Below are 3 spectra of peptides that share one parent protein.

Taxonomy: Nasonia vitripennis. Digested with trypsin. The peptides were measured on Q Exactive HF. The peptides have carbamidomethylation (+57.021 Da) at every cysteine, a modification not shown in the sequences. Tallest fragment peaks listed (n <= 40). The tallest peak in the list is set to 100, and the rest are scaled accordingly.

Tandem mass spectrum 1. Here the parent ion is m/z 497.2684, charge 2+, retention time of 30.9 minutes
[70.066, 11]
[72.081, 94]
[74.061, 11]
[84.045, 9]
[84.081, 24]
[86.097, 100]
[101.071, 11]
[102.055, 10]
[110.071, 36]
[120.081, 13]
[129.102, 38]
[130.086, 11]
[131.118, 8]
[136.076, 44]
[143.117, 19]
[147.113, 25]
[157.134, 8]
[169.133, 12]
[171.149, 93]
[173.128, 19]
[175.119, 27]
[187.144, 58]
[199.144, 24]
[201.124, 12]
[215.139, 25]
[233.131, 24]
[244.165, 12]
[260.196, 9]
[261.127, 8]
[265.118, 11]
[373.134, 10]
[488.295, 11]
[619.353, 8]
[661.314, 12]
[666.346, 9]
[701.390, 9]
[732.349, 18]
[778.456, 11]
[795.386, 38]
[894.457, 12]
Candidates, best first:
#1 VVENEYLK: 99%
Fragment assignments:
| m/z | ion |
|---|---|
| 72.081 | imm. V |
| 84.045 | imm. E-H2O |
| 84.081 | imm. K-NH3 |
| 86.097 | imm. L/I |
| 102.055 | imm. E |
| 129.102 | y1-H2O |
| 130.086 | y1-NH3 |
| 136.076 | imm. Y |
| 147.113 | y1 |
| 171.149 | a2 |
| 199.144 | b2 |
| 260.196 | y2 |
| 373.134 | internal ENE |
| 666.346 | y5 |
| 795.386 | y6 |
| 894.457 | y7 |

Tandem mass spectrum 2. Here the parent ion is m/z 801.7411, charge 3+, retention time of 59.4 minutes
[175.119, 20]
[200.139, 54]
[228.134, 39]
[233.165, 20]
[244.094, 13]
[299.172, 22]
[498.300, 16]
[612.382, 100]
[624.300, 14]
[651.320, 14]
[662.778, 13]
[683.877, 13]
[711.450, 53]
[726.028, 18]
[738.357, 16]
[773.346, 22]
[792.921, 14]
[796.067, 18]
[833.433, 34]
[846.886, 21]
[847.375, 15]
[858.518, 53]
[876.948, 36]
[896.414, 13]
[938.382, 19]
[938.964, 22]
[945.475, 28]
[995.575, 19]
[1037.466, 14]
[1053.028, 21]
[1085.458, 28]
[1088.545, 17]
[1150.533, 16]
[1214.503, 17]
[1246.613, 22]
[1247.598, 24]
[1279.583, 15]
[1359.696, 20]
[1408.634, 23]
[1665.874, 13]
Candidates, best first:
#1 NIASQHSPSDLEEHFVPLVQR: 99%
Fragment assignments:
| m/z | ion |
|---|---|
| 175.119 | y1 |
| 200.139 | a2 |
| 228.134 | b2 |
| 299.172 | b3 |
| 498.300 | y8²⁺ |
| 612.382 | y5 |
| 651.320 | b6 |
| 683.877 | y11²⁺ |
| 711.450 | y6 |
| 726.028 | y19³⁺ |
| 738.357 | b7 |
| 773.346 | b14²⁺ |
| 796.067 | parent-NH3³⁺ |
| 833.433 | y14²⁺ |
| 846.886 | b15²⁺ |
| 858.518 | y7 |
| 876.948 | y15²⁺ |
| 896.414 | b16²⁺ |
| 945.475 | y16²⁺ |
| 995.575 | y8 |
| 1037.466 | b10 |
| 1053.028 | y18²⁺ |
| 1088.545 | y19²⁺ |
| 1150.533 | b11 |
| 1279.583 | b12 |
| 1408.634 | b13 |
| 1665.874 | y14 |

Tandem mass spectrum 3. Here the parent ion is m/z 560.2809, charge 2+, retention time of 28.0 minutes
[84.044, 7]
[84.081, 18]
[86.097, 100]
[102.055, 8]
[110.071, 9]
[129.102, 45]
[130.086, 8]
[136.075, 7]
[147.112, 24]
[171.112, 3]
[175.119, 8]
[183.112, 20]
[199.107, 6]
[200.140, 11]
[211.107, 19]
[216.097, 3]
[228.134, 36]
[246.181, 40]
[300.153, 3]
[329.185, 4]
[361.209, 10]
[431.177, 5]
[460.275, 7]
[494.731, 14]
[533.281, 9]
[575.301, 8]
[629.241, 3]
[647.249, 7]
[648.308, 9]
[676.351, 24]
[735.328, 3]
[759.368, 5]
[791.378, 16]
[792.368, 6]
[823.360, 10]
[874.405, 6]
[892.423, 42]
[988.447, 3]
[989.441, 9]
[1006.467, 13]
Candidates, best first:
#1 LNTDTDVDVK: 99%
Fragment assignments:
| m/z | ion |
|---|---|
| 84.081 | imm. K-NH3 |
| 86.097 | imm. L/I |
| 129.102 | y1-H2O |
| 130.086 | y1-NH3 |
| 147.112 | y1 |
| 200.140 | a2 |
| 211.107 | b2-NH3 |
| 216.097 | internal NT |
| 228.134 | b2 |
| 246.181 | y2 |
| 329.185 | b3 |
| 361.209 | y3 |
| 431.177 | internal DTDV |
| 460.275 | y4 |
| 494.731 | y9-H2O²⁺ |
| 575.301 | y5 |
| 676.351 | y6 |
| 791.378 | y7 |
| 892.423 | y8 |
| 988.447 | y9-H2O |
| 989.441 | y9-NH3 |
| 1006.467 | y9 |

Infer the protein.
Protein phosphatase PP2A regulatory subunit A (100117468, A0A7M7T7M8).

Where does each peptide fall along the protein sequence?
NIASQHSPSDLEEHFVPLVQR (116-136), VVENEYLK (197-204), LNTDTDVDVK (569-578).

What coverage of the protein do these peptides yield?
7% (39 of 590 residues).